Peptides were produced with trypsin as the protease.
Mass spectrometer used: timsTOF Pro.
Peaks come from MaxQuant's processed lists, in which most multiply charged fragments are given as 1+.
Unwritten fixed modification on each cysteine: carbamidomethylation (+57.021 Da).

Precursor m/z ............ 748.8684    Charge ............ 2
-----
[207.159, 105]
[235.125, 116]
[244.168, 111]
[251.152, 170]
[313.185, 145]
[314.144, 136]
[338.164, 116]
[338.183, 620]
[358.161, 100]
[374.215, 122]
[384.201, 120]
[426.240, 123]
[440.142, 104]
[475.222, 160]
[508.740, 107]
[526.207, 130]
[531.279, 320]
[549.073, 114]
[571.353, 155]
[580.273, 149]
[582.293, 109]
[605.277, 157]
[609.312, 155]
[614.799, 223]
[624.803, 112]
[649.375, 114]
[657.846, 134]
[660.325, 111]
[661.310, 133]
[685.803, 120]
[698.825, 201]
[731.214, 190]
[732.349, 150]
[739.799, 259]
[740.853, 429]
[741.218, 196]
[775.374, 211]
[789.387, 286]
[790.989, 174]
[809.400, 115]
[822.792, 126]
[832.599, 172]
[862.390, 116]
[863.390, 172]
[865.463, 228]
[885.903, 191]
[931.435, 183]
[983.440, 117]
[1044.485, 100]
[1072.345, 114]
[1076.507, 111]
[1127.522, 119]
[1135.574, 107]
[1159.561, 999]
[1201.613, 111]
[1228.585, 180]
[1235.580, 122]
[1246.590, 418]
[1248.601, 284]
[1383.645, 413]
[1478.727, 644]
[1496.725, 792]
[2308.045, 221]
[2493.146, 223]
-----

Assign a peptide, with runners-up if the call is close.
LHSPSLSDEENLR
Reliability: very strong, 99%

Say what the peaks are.
251.152 is b2, 338.183 is b3, 531.279 is y4, 580.273 is y10^2+, 605.277 is b11^2+, 614.799 is y11-H2O^2+, 660.325 is y5, 862.390 is y7, 1044.485 is y9-H2O, 1159.561 is y10, 1228.585 is y11-H2O, 1246.590 is y11, 1383.645 is y12, 1496.725 is precursor